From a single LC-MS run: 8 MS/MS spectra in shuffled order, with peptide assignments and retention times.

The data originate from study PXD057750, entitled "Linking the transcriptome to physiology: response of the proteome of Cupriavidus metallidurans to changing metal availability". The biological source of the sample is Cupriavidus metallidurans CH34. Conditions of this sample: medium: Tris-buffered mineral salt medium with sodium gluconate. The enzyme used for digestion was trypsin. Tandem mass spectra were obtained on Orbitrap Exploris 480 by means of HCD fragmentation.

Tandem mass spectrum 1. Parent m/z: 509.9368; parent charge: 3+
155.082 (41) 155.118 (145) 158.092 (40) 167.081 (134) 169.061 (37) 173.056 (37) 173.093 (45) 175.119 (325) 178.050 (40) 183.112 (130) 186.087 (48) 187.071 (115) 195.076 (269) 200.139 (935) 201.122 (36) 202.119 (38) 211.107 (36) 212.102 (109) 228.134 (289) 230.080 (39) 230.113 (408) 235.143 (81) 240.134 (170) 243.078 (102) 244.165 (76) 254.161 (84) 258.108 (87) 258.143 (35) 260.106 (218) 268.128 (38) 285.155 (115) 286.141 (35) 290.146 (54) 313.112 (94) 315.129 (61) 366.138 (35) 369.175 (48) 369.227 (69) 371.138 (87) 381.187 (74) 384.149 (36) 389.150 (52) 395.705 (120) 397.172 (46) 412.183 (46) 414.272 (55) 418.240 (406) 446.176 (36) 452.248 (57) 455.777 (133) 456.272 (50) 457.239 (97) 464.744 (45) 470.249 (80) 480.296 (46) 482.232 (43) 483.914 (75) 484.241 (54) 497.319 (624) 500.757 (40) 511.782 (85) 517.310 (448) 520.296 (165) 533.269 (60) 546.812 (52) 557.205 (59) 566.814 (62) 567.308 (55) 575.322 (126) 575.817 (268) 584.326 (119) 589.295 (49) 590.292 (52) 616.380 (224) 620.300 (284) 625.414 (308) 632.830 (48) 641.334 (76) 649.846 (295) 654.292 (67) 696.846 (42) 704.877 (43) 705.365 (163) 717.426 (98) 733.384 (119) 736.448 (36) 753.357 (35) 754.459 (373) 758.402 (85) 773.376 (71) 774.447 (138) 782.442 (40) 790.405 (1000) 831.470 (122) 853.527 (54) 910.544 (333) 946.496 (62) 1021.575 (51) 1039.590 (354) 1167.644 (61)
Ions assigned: {"202.119": "a_2", "212.102": "b_2-H2O", "230.113": "b_2", "244.165": "y_2", "268.128": "EGV-H2O internal", "286.141": "EGV internal", "315.129": "QEG internal", "371.138": "MQE-H2O internal", "389.150": "MQE internal", "455.777": "y_8++", "480.296": "y_4-NH3", "497.319": "y_4", "511.782": "y_9-NH3++", "520.296": "y_9++", "575.322": "y_10-H2O++", "575.817": "y_10-NH3++", "584.326": "y_10++", "625.414": "y_5", "641.334": "y_11-NH3++", "649.846": "y_11++", "704.877": "y_12-H2O++", "705.365": "y_12-NH3++", "736.448": "y_6-H2O", "754.459": "y_6", "853.527": "y_7", "910.544": "y_8", "1021.575": "y_9-H2O", "1039.590": "y_9", "1167.644": "y_10"}
Leading candidate: TQMQEGVEKPRPK, 0.99
tR = 30.7 min

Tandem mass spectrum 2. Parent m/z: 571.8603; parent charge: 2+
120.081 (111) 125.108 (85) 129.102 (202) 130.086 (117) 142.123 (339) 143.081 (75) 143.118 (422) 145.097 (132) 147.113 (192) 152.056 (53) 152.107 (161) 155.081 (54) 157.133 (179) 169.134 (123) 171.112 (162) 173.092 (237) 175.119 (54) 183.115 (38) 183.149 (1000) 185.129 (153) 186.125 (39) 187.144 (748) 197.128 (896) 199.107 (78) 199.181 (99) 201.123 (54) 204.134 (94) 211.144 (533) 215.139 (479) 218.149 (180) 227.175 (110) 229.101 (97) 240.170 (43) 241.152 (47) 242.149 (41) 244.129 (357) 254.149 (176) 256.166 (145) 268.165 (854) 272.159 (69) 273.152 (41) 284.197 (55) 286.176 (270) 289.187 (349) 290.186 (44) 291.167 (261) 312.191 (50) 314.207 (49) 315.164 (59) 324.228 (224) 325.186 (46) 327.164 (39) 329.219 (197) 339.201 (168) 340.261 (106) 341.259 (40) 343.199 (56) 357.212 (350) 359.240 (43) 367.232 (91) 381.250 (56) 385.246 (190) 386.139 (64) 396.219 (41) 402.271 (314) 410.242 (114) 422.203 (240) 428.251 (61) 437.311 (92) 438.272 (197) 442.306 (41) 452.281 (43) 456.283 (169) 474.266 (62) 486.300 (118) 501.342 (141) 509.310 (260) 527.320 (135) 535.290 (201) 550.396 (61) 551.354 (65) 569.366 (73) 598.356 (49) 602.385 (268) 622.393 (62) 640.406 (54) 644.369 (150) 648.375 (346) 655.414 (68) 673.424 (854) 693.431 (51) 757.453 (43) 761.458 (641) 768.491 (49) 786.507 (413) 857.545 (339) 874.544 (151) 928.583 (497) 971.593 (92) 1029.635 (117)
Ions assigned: {"129.102": "y_1-H2O", "130.086": "y_1-NH3", "143.081": "AA internal", "145.097": "TA-CO internal", "147.113": "y_1", "155.081": "TA-H2O internal", "157.133": "AI-CO internal", "173.092": "TA internal", "185.129": "AI internal", "187.144": "a_2", "197.128": "b_2-H2O", "201.123": "y_2-NH3", "215.139": "b_2", "218.149": "y_2", "244.129": "TAA internal", "256.166": "AAI internal", "268.165": "b_3-H2O", "272.159": "y_3-NH3", "284.197": "VLA internal", "286.176": "b_3", "289.187": "y_3", "314.207": "TVL internal", "329.219": "a_4", "339.201": "b_4-H2O", "357.212": "b_4", "385.246": "y_4-NH3", "402.271": "y_4", "456.283": "y_10-NH3++", "501.342": "y_5", "602.385": "y_6", "655.414": "y_7-H2O", "673.424": "y_7", "768.491": "y_8-H2O", "786.507": "y_8", "857.545": "y_9", "928.583": "y_10", "1029.635": "y_11"}
Leading candidate: LTAAIATVLAAK, 0.99
tR = 136.7 min

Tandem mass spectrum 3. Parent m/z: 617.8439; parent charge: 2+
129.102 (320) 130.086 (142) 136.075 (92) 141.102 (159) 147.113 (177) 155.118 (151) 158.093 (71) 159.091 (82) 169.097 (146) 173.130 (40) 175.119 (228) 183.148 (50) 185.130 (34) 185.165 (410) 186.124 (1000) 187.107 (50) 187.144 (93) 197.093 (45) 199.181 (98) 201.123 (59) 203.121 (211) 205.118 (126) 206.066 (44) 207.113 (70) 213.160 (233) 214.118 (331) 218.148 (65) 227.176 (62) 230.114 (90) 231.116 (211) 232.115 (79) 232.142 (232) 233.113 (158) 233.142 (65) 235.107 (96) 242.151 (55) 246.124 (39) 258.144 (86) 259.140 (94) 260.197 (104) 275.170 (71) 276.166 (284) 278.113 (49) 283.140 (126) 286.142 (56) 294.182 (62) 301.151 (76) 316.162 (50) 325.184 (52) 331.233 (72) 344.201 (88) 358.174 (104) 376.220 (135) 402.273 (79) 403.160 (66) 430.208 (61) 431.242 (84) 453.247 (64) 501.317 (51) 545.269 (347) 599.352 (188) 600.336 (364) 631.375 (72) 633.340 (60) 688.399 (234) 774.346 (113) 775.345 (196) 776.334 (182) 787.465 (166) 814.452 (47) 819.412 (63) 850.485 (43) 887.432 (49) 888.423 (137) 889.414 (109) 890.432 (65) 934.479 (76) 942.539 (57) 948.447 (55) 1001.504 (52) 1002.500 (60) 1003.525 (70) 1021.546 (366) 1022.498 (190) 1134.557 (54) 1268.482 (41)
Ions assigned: {"129.102": "y_1-H2O", "130.086": "y_1-NH3", "147.113": "y_1", "186.124": "a_2", "197.093": "b_2-NH3", "201.123": "y_2-NH3", "214.118": "b_2", "218.148": "y_2", "258.144": "VGT internal", "283.140": "b_3-H2O", "301.151": "b_3", "331.233": "y_3", "358.174": "GTQA internal", "402.273": "y_4", "430.208": "b_4-H2O", "631.375": "y_6", "688.399": "y_7", "787.465": "y_8", "887.432": "b_9-NH3"}
Leading candidate: NVSFVGTQALAK, 0.99
tR = 66.2 min

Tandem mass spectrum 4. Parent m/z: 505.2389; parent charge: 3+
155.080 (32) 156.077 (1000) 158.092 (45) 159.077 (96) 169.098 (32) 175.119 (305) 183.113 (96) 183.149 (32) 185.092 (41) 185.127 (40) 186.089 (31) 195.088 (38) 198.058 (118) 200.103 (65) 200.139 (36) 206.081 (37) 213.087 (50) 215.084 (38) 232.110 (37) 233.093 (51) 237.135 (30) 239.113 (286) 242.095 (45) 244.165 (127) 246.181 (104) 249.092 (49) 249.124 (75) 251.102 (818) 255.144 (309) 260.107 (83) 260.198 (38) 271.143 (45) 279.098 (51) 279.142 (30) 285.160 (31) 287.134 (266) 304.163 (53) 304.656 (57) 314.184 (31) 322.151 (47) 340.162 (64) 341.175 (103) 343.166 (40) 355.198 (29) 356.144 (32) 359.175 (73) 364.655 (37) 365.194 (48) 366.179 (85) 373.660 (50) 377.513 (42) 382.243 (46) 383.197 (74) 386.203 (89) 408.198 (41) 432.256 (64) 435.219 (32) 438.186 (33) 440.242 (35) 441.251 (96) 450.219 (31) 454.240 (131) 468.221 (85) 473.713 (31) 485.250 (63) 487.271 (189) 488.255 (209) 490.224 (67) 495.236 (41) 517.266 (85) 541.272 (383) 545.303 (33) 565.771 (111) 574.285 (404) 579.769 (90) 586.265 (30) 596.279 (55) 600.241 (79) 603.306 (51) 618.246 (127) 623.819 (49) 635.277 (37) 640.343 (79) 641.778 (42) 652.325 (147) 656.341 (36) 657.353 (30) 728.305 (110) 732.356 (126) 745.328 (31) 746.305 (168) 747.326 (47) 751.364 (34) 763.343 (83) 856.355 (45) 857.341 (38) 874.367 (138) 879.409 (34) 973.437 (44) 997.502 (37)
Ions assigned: {"156.077": "y_1", "159.077": "SA internal", "200.103": "AQ internal", "237.135": "y_2-H2O", "239.113": "TH internal", "251.102": "a_2", "255.144": "y_2", "271.143": "y_5++", "279.098": "b_2", "287.134": "SAQ internal", "322.151": "THT-H2O internal", "340.162": "THT internal", "364.655": "b_6-H2O++", "365.194": "y_3-H2O", "366.179": "y_3-NH3", "373.660": "b_6++", "383.197": "y_3", "386.203": "QVSA internal", "454.240": "y_4", "468.221": "THTQ internal", "541.272": "y_5", "600.241": "b_5-H2O", "618.246": "b_5", "640.343": "y_6", "728.305": "b_6-H2O", "746.305": "b_6", "751.364": "y_7-NH3", "856.355": "b_7-H2O", "857.341": "b_7-NH3", "874.367": "b_7", "973.437": "b_8", "997.502": "y_9"}
Leading candidate: DYTHTQQVSAQVH, 0.99
tR = 28.3 min

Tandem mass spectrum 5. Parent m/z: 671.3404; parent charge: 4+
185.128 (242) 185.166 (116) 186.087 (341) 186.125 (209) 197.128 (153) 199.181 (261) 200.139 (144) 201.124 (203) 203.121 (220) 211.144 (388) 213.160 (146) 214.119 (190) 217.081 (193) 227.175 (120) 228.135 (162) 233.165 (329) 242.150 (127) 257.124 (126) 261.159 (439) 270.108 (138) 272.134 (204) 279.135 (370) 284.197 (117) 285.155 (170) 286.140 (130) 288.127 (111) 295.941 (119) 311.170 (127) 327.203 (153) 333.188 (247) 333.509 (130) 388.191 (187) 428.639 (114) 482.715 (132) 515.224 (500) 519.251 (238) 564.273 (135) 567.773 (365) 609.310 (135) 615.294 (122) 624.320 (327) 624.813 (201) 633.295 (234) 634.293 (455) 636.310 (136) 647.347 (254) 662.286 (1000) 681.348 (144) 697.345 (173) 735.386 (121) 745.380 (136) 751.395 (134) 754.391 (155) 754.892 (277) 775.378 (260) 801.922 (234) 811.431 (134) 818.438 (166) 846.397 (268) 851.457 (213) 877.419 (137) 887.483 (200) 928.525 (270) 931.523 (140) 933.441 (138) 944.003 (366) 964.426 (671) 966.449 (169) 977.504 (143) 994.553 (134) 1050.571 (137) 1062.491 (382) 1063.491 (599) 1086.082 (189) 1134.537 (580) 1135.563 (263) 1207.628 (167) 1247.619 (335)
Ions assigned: {"185.128": "IA internal", "186.125": "KG internal", "199.181": "LL-CO internal", "217.081": "SE internal", "227.175": "LL internal", "233.165": "FI-CO internal", "261.159": "FI internal", "272.134": "b_2", "284.197": "LAV internal", "333.188": "y_3", "388.191": "b_6++", "482.715": "y_9++", "515.224": "b_4", "519.251": "y_5", "567.773": "y_11++", "624.320": "y_12++", "634.293": "a_5", "647.347": "y_6", "662.286": "b_5", "745.380": "y_14-H2O++", "754.391": "y_14++", "754.892": "y_14++ 13C", "775.378": "b_6", "801.922": "b_14-NH3++", "846.397": "b_7", "851.457": "b_15-NH3++", "933.441": "b_8", "964.426": "y_9", "1062.491": "b_9", "1063.491": "y_10", "1134.537": "y_11", "1247.619": "y_12"}
Leading candidate: RN(+0.98)DQFIASELFLLAVSDDKGETGR, 0.90; RNDQ(+0.98)FIASELFLLAVSDDKGETGR, 0.05
These differ only in where the modification sits.
tR = 142.0 min

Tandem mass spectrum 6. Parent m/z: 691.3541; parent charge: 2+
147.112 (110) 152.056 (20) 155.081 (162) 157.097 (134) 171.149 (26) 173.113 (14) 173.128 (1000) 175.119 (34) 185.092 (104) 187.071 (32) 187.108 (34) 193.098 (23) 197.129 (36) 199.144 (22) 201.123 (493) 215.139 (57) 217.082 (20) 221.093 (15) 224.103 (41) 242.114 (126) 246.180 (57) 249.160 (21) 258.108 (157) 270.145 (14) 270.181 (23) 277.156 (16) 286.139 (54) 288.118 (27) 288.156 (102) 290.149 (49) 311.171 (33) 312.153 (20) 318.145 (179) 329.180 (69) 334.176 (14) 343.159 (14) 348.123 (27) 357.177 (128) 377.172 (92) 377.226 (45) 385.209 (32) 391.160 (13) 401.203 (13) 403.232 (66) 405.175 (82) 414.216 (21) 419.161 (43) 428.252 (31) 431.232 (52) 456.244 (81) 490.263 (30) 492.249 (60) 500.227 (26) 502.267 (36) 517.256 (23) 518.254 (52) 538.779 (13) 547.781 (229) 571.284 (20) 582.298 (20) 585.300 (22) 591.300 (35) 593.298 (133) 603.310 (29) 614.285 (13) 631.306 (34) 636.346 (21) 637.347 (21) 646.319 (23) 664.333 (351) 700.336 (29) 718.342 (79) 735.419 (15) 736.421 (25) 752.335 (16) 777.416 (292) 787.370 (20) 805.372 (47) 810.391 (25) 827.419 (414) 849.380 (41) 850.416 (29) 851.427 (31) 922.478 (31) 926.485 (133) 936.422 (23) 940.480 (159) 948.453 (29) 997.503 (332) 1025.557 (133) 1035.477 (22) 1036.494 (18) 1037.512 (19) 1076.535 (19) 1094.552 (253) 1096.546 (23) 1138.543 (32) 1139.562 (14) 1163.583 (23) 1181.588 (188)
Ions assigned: {"147.112": "y_1", "155.081": "PG internal", "157.097": "SP-CO internal", "173.128": "a_2", "185.092": "SP internal", "187.108": "VS internal", "193.098": "GY-CO internal", "201.123": "b_2", "217.082": "TD internal", "221.093": "GY internal", "224.103": "SPG-H2O internal", "242.114": "SPG internal", "246.180": "y_2", "249.160": "YI-CO internal", "270.145": "b_3-H2O", "277.156": "YI internal", "288.118": "ATD internal", "288.156": "b_3", "318.145": "PGY internal", "334.176": "GYI internal", "348.123": "TDM internal", "377.226": "y_3", "385.209": "b_4", "401.203": "IATD internal", "405.175": "SPGY internal", "419.161": "ATDM internal", "431.232": "PGYI internal", "492.249": "y_4", "502.267": "PGYIA internal", "538.779": "y_10-H2O++", "547.781": "y_10++", "582.298": "y_11-H2O++", "591.300": "y_11++", "593.298": "y_5", "603.310": "PGYIAT internal", "646.319": "y_6-H2O", "664.333": "y_6", "777.416": "y_7", "922.478": "y_8-H2O", "940.480": "y_8", "997.503": "y_9", "1076.535": "y_10-H2O", "1094.552": "y_10", "1163.583": "y_11-H2O", "1181.588": "y_11"}
Leading candidate: TVSPGYIATDMVK, 0.99
tR = 75.1 min

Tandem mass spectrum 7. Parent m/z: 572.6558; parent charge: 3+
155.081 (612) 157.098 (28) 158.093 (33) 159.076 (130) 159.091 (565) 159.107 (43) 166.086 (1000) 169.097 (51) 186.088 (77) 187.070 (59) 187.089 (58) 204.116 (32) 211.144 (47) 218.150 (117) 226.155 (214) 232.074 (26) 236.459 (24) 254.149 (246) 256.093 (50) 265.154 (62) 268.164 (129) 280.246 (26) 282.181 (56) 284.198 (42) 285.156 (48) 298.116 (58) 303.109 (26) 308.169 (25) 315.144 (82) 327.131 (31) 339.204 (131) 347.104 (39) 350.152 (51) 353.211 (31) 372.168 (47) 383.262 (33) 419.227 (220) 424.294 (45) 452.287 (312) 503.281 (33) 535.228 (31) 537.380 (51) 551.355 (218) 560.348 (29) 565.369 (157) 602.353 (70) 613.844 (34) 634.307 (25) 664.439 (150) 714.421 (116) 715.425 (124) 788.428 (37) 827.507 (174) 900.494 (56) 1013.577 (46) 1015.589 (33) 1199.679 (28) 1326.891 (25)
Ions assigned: {"155.081": "PG internal", "157.098": "GV internal", "158.093": "QG-CO internal", "159.091": "imm W", "166.086": "y_1", "169.097": "PA internal", "186.088": "QG internal", "211.144": "b_2", "254.149": "GVP internal", "265.154": "y_2", "268.164": "PAV internal", "282.181": "b_3", "284.198": "VAL internal", "285.156": "QGV internal", "315.144": "WQ internal", "339.204": "PAVA internal", "350.152": "YW internal", "372.168": "WQG internal", "383.262": "VALV internal", "419.227": "y_4", "424.294": "a_5", "452.287": "b_5", "535.228": "YWQG internal", "551.355": "PAVALV internal", "565.369": "b_6", "664.439": "b_7", "827.507": "b_8", "1013.577": "b_9"}
Leading candidate: IPAVALVYWQGVPGVF, 0.99
tR = 170.2 min

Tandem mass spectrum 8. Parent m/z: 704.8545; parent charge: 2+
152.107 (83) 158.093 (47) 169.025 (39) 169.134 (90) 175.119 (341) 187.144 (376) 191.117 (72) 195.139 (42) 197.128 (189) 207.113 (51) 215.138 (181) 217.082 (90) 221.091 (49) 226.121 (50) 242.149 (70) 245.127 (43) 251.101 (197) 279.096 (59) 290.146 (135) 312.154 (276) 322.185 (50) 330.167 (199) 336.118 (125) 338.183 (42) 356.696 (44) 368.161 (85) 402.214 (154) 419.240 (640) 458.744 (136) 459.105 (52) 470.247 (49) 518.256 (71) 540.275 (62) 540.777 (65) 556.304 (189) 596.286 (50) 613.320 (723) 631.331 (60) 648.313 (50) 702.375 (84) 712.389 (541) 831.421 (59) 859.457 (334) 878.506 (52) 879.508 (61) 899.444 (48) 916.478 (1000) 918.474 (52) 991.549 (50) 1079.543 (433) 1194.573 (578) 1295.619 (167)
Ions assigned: {"158.093": "y_1-NH3", "175.119": "y_1", "187.144": "a_2", "197.128": "b_2-H2O", "215.138": "b_2", "217.082": "TD internal", "221.091": "YG internal", "245.127": "PF internal", "251.101": "DY-CO internal", "279.096": "DY internal", "312.154": "b_3-H2O", "322.185": "y_2", "330.167": "b_3", "336.118": "DYG internal", "356.696": "y_6++", "368.161": "YGF internal", "402.214": "y_3-NH3", "419.240": "y_3", "458.744": "y_8++", "540.275": "y_9++", "540.777": "y_9++ 13C", "556.304": "y_4", "613.320": "y_5", "648.313": "y_11++", "712.389": "y_6", "859.457": "y_7", "899.444": "y_8-NH3", "916.478": "y_8", "1079.543": "y_9", "1194.573": "y_10", "1295.619": "y_11"}
Leading candidate: LTDYGFVGHPFR, 0.99
tR = 89.9 min